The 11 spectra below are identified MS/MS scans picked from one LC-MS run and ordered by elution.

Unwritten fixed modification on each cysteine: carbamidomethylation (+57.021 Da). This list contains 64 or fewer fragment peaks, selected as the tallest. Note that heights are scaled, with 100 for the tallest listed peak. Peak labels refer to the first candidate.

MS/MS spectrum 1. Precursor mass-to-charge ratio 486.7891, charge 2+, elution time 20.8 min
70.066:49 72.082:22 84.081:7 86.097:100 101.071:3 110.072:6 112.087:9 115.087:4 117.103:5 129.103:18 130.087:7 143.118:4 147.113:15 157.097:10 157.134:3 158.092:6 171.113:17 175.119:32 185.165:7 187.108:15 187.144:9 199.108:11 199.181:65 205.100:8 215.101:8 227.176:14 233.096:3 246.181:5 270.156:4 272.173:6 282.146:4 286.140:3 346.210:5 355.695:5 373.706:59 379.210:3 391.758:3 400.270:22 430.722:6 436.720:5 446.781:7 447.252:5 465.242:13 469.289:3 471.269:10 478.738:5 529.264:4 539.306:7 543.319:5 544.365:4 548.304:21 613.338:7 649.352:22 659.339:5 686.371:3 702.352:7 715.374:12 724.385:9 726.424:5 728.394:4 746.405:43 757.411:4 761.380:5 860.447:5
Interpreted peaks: 147.113 y1; 346.210 y4; 447.252 y5; 548.304 y6; 649.352 y7; 746.405 y8; 373.706 y8++; 227.176 b2; 129.103 y1-H2O; 130.087 y1-NH3; 728.394 y8-H2O; 199.181 a2; 171.113 int PT-CO; 199.108 int PT; 529.264 int PTTTGA; 70.066 immonium P; 84.081 immonium K-NH3; 86.097 immonium L/I
Sequences that fit:
  IIPTTTGAAK - 0.99
From protein: Glyceraldehyde-3-phosphate dehydrogenase A (gapA, Q0RH05) | Peptide ends: one end was not made by the enzyme

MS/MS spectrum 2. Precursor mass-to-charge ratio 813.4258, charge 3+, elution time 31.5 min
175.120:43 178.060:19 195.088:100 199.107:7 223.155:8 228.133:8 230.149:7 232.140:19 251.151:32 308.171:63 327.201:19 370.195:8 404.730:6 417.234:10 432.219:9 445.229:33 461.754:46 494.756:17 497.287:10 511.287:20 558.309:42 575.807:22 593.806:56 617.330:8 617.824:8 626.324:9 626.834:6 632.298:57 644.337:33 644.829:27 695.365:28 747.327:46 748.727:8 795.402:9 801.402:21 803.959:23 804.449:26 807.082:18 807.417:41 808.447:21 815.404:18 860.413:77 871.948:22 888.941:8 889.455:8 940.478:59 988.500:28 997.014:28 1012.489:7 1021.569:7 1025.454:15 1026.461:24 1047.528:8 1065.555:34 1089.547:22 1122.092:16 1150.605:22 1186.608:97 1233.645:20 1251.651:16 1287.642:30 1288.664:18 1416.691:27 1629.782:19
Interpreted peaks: 175.120 y1; 432.219 y3; 632.298 y5; 747.327 y6; 860.413 y7; 988.500 y8; 494.756 y8++; 1089.547 y9; 1186.608 y10; 593.806 y10++; 1287.642 y11; 644.337 y11++; 1416.691 y12; 1629.782 y14; 815.404 y14++; 871.948 y15++; 940.478 y16++; 997.014 y17++; 1065.555 y18++; 1122.092 y19++; 195.088 b2; 308.171 b3; 445.229 b4; 558.309 b5; 695.365 b6; 808.447 b7; 404.730 b7++; 461.754 b8++; 1021.569 b9; 511.287 b9++; 1150.605 b10; 575.807 b10++; 1251.651 b11; 626.324 b11++; 1233.645 b11-H2O; 617.330 b11-H2O++; 617.824 b11-NH3++; 417.234 a4; 807.082 prec-H2O+++; 807.417 prec-NH3+++; 199.107 int TP; 223.155 int HL-CO; 228.133 int IN; 230.149 int TK; 251.151 int HL; 327.201 int INV
Sequences that fit:
  GHLHIHINVETPTKLDAEQER at M+1 - 0.99
From protein: Chaperone protein DnaJ (dnaJ, Q0RP77)

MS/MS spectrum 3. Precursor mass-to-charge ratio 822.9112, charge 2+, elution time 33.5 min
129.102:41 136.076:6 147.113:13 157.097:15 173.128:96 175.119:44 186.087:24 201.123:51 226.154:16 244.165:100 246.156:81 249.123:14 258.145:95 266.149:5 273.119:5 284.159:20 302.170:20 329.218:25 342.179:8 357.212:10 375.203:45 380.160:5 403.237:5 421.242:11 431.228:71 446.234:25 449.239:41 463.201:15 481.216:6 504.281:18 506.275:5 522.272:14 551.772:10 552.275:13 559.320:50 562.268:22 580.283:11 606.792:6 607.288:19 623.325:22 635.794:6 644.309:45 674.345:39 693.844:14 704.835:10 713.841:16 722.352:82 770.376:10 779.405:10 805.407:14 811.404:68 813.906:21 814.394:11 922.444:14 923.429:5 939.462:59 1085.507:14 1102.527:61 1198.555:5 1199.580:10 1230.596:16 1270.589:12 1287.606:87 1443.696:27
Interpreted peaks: 175.119 y1; 246.156 y2; 375.203 y3; 446.234 y4; 559.320 y5; 674.345 y6; 811.404 y7; 939.462 y8; 1102.527 y9; 551.772 y9++; 1230.596 y10; 1287.606 y11; 644.309 y11++; 693.844 y12++; 1443.696 y13; 722.352 y13++; 201.123 b2; 258.145 b3; 357.212 b4; 1085.507 b10; 922.444 y8-NH3; 606.792 y10-H2O++; 607.288 y10-NH3++; 1270.589 y11-NH3; 635.794 y11-NH3++; 713.841 y13-NH3++; 770.376 y14-NH3++; 173.128 a2; 329.218 a4; 129.102 int GV-CO; 157.097 int GV; 186.087 int GQ; 342.179 int GVGQ; 136.076 immonium Y; 552.275 y9++ isotope
Sequences that fit:
  SIGVGQYQHDLAEAR at M+1 - 0.99
From protein: Transcriptional accessory protein (FRAAL0492, Q0RTD4)

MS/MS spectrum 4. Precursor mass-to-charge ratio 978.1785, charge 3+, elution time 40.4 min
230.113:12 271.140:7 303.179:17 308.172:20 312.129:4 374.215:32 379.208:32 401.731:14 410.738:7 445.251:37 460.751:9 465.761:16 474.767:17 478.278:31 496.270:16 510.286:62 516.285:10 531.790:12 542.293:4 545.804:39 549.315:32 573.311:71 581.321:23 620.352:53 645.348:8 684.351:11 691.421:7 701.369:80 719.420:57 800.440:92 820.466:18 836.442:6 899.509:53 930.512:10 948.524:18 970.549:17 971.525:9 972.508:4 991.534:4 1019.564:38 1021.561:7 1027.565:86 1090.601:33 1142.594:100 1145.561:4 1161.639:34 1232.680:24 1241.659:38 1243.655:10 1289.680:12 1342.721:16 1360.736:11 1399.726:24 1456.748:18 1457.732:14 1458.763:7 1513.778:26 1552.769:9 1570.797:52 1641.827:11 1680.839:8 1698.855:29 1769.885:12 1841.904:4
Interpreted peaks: 303.179 y2; 374.215 y3; 445.251 y4; 516.285 y5; 573.311 y6; 701.369 y7; 800.440 y8; 899.509 y9; 970.549 y10; 1027.565 y11; 1142.594 y12; 1241.659 y13; 1342.721 y14; 1399.726 y15; 1456.748 y16; 1513.778 y17; 1570.797 y18; 1641.827 y19; 1698.855 y20; 1769.885 y21; 308.172 b3; 379.208 b4; 478.278 b5; 549.315 b6; 620.352 b7; 719.420 b8; 820.466 b9; 410.738 b9++; 948.524 b10; 474.767 b10++; 1019.564 b11; 510.286 b11++; 1090.601 b12; 545.804 b12++; 1161.639 b13; 581.321 b13++; 1232.680 b14; 645.348 b15++; 1360.736 b16; 1243.655 b30++; 684.351 y7-NH3; 1552.769 y18-H2O; 1680.839 y20-H2O; 401.731 b9-H2O++; 930.512 b10-H2O; 465.761 b10-H2O++; 691.421 a8; 230.113 int TQ; 271.140 int QAA
Sequences that fit:
  AVHAVAAVTQAAAAGAGGGGTVDGAVVQGAAAQR at M+2 - 0.99
From protein: LarA-like N-terminal domain-containing protein (FRAAL3757, Q0RJB2)

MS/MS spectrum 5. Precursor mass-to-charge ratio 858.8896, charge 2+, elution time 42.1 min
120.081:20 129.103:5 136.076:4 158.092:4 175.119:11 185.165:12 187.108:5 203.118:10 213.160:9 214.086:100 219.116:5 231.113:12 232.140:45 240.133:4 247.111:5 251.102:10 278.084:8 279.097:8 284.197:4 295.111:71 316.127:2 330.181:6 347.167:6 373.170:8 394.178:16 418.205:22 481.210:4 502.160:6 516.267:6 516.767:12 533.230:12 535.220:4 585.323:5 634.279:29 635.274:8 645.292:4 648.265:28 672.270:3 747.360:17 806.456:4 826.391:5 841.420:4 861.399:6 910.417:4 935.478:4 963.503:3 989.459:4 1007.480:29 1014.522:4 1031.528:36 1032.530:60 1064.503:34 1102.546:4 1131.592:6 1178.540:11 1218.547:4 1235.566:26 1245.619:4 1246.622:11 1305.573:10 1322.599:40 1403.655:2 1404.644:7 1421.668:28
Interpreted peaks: 175.119 y1; 232.140 y2; 347.167 y3; 418.205 y4; 533.230 y5; 634.279 y6; 747.360 y7; 910.417 y8; 1007.480 y9; 1064.503 y10; 1178.540 y11; 1235.566 y12; 1322.599 y13; 1421.668 y14; 295.111 b2; 394.178 b3; 481.210 b4; 158.092 y1-NH3; 989.459 y9-H2O; 1218.547 y12-NH3; 1305.573 y13-NH3; 1403.655 y14-H2O; 1404.644 y14-NH3; 231.113 b2-CH4SO; 330.181 b3-CH4SO; 826.391 prec-CH4SO++; 187.108 int VS; 219.116 int M[Oxidation]V-CO; 247.111 int M[Oxidation]V; 316.127 int SGNG; 120.081 immonium F; 136.076 immonium Y
Sequences that fit:
  FM[Oxidation]VSGNGPYLTDADGR at M+1 - 0.99
From protein: Glutamate-1-semialdehyde 2,1-aminomutase (hemL, Q0RS03)

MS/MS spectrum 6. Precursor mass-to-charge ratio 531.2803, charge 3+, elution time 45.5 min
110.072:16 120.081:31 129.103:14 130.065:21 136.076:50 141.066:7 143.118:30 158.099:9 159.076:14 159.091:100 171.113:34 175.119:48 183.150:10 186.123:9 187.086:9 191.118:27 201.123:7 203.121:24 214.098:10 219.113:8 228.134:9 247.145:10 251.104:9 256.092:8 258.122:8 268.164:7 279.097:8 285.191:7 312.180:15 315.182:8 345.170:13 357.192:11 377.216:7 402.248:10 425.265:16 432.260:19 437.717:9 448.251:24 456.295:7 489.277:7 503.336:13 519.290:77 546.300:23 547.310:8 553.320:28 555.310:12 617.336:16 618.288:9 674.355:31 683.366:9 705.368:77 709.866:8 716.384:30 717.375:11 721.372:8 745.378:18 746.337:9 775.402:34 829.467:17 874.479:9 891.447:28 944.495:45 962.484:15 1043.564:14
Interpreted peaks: 175.119 y1; 402.248 y4; 489.277 y5; 546.300 y6; 617.336 y7; 674.355 y8; 775.402 y9; 874.479 y10; 219.113 b2; 618.288 b7; 191.118 a2; 228.134 int AGV; 120.081 immonium F
Sequences that fit:
  AFDGAGVVVTGAGSGLGR at M+1 - 0.99
From protein: 3-oxoacyl-[acyl-carrier protein] reductase (FRAAL5306, Q0RF12)

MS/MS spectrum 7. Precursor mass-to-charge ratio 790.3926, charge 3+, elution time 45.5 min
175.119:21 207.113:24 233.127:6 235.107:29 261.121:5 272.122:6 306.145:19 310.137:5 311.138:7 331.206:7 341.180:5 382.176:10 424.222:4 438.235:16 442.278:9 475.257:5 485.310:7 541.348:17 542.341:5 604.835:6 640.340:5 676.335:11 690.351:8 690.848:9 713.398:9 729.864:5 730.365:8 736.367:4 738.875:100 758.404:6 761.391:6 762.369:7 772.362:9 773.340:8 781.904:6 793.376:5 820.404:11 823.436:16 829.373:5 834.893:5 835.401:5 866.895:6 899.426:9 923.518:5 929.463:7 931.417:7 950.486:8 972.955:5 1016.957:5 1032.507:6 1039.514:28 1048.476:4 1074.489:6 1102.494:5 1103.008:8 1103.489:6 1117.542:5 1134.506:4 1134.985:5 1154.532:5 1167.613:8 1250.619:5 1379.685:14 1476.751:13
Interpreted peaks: 175.119 y1; 829.373 y7; 1039.514 y9; 1167.613 y10; 1379.685 y12; 690.351 y12++; 1476.751 y13; 738.875 y13++; 820.404 y14++; 950.486 y16++; 235.107 b2; 306.145 b3; 729.864 y13-H2O++; 730.365 y13-NH3++; 761.391 b13-H2O++; 207.113 a2; 233.127 int YP-CO; 261.121 int YP; 310.137 int PPD; 311.138 int YF; 341.180 int PDK; 382.176 int AYF; 424.222 int YFL; 438.235 int PPDK; 690.848 y12++ isotope
Sequences that fit:
  AYAYFLYPPDKPLTETAHDR at M+1 - 0.99
From protein: Transcription-repair-coupling factor (mfd, Q0RCG4)

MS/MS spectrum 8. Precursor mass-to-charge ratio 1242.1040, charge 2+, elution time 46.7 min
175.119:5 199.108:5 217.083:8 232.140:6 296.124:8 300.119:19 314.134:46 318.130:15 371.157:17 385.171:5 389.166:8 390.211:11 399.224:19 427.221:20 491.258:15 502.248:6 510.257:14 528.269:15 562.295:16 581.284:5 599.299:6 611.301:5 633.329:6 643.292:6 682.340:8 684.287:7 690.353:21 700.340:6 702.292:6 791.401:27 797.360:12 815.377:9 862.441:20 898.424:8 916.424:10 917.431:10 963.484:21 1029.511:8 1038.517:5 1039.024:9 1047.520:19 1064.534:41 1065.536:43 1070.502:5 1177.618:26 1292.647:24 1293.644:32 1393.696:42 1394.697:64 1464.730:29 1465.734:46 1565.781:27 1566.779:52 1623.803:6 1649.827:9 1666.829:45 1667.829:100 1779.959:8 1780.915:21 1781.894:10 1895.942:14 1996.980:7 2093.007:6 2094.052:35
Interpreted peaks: 175.119 y1; 232.140 y2; 390.211 y4; 491.258 y5; 562.295 y6; 633.329 y7; 690.353 y8; 791.401 y9; 862.441 y10; 963.484 y11; 1064.534 y12; 1177.618 y13; 1292.647 y14; 1393.696 y15; 1464.730 y16; 1565.781 y17; 1666.829 y18; 217.083 b2; 318.130 b3; 389.166 b4; 702.292 b7; 815.377 b8; 916.424 b9; 1047.520 y12-NH3; 1038.517 y22-NH3++; 300.119 b3-H2O; 371.157 b4-H2O; 684.287 b7-H2O; 797.360 b8-H2O; 898.424 b9-H2O; 1070.502 b11-H2O; 199.108 int PT; 296.124 int PTD-H2O; 314.134 int PTD; 385.171 int DTAP; 427.221 int PTDI; 528.269 int PTDIT; 917.431 b9 isotope; 1039.024 y22-NH3++ isotope; 1065.536 y12 isotope; 1293.644 y14 isotope; 1394.697 y15 isotope; 1465.734 y16 isotope; 1566.779 y17 isotope; 1667.829 y18 isotope
Sequences that fit:
  TDTAPTDITTATDITTATGAATGTGR at M+2 - 0.99
From protein: Acetylglutamate kinase (argB, Q0RFA8)

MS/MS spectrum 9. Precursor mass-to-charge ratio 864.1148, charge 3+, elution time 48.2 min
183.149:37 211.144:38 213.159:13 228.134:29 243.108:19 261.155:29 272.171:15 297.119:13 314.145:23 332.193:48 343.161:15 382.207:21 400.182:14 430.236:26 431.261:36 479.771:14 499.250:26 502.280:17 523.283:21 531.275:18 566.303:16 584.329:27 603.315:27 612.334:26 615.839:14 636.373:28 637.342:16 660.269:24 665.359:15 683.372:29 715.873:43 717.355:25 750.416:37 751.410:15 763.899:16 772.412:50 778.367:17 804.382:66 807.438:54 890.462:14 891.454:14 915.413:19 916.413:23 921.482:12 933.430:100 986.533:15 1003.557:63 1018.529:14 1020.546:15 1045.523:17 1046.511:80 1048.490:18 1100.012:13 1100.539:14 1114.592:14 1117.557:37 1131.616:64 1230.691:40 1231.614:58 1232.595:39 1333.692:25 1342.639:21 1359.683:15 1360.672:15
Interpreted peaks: 261.155 y2; 332.193 y3; 431.261 y4; 603.315 y6; 717.355 y7; 804.382 y8; 933.430 y9; 1046.511 y10; 1117.557 y11; 211.144 b2; 523.283 b6; 636.373 b7; 750.416 b8; 807.438 b9; 1003.557 b11; 1131.616 b12; 1230.691 b13; 915.413 y9-H2O; 916.413 y9-NH3; 1342.639 y13-NH3; 986.533 b11-NH3; 1114.592 b12-NH3; 183.149 a2; 228.134 int IN; 243.108 int QN; 314.145 int QNA; 343.161 int GDVA; 382.207 int INGP; 400.182 int DVAN
Sequences that fit:
  LPPGGTINGPVQVQNAIESNGDVANK at M+1 - 0.95
From protein: UPF0182 protein FRAAL6027 (FRAAL6027, Q0RD23)

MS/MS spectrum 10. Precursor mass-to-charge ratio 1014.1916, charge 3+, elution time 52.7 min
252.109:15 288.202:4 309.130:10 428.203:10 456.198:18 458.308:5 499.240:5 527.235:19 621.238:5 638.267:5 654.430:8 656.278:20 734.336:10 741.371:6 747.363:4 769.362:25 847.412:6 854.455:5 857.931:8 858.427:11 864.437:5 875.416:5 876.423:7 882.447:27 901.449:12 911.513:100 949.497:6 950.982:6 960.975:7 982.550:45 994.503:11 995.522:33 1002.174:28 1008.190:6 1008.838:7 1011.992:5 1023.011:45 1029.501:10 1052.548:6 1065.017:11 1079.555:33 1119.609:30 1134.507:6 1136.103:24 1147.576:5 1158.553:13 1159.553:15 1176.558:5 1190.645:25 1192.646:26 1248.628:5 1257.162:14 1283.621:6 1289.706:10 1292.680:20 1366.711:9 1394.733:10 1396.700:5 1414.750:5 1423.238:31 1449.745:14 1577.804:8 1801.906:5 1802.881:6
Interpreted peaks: 288.202 y2; 458.308 y4; 654.430 y6; 911.513 y8; 982.550 y9; 1119.609 y10; 1190.645 y11; 1289.706 y12; 1449.745 y13; 1577.804 y14; 857.931 y15++; 1801.906 y16; 901.449 y16++; 950.982 y17++; 994.503 y18++; 1023.011 y19++; 1079.555 y20++; 1136.103 y21++; 1192.646 y22++; 1257.162 y23++; 1292.680 y24++; 1394.733 y26++; 1423.238 y27++; 252.109 b3; 309.130 b4; 456.198 b5; 527.235 b6; 656.278 b7; 769.362 b8; 882.447 b9; 995.522 b10; 1052.548 b11; 960.975 b19++; 1029.501 b20++; 1065.017 b21++; 638.267 b7-H2O; 864.437 b9-H2O; 428.203 a5; 499.240 a6; 741.371 a8; 854.455 a9; 858.427 y15++ isotope
Sequences that fit:
  GHGGFAELLLGSVSHQCVAHAPCPVAVIR at M+1 - 0.99
From protein: Stress-inducible protein putative adenine nucleotide-binding domain (FRAAL4243, Q0RHY8)

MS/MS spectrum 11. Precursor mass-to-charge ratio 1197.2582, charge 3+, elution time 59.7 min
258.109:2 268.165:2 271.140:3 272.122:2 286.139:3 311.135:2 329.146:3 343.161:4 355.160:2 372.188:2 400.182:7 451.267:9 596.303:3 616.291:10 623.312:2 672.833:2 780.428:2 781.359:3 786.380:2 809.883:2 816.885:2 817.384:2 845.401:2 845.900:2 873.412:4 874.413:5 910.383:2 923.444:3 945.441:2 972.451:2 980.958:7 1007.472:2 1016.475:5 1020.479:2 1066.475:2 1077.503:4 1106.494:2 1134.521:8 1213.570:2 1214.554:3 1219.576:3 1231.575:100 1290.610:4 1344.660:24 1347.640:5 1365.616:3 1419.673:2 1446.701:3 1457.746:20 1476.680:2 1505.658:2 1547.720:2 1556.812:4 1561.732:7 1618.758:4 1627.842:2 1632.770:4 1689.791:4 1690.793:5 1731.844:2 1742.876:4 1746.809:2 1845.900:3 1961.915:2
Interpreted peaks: 451.267 y3; 623.312 y5; 786.380 y6; 873.412 y7; 1020.479 y8; 1077.503 y9; 1134.521 y10; 1231.575 y11; 616.291 y11++; 1344.660 y12; 672.833 y12++; 1457.746 y13; 1556.812 y14; 1627.842 y15; 1742.876 y16; 271.140 b4; 400.182 b5; 596.303 b7; 780.428 b9; 1505.658 b15; 1618.758 b16; 809.883 b16++; 1689.791 b17; 845.401 b17++; 1746.809 b18; 923.444 b19++; 980.958 b20++; 1016.475 b21++; 1213.570 y11-H2O; 1214.554 y11-NH3; 1007.472 b21-H2O++; 372.188 a5; 258.109 int GAE; 268.165 int PVA; 272.122 int GVD; 286.139 int VDA; 329.146 int AGAE; 343.161 int AGVD; 355.160 int GAEP; 845.900 b17++ isotope; 874.413 y7 isotope; 1690.793 b17 isotope
Sequences that fit:
  AAGAEPVALWHGDDDLAGVDAVILPGGFSYGDYLR at M+2 - 0.99
From protein: Phosphoribosylformylglycinamidine synthase subunit PurQ (purQ, Q0RB41)

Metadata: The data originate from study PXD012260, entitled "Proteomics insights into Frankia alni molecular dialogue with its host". The origin of the sample is Frankia alni ACN14a. Conditions of this sample: strain: ACN14a. The enzyme used for digestion was trypsin. Spectra were acquired on Q Exactive.